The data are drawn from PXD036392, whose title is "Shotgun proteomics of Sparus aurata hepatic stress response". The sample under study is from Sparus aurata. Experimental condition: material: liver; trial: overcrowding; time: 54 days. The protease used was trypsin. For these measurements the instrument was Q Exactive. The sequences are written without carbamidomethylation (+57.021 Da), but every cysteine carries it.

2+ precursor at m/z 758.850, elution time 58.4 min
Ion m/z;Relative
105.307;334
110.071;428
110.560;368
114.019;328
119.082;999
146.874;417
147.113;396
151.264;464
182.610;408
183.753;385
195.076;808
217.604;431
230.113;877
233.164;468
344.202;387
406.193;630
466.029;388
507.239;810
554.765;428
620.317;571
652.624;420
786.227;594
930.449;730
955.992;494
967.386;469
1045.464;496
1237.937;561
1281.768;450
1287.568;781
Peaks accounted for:
ion	m/z
y1	147.113
b2	230.113
y4	406.193
y5	507.239
y6	620.317
y8	930.449
y9	1045.464
y12	1287.568
Putative IDs:
  TQGNADYFITSGDK - confident
PTMs: none | Molecular formula: C65H97N17O25 | Matched intensity: 35% | Cleavages seen: 7 of 13 | Source protein: Phytanoyl-CoA dioxygenase domain-containing protein 1 (PHYHD1, A0A671W6S3) | Residues: 77-90 | Species: Sparus aurata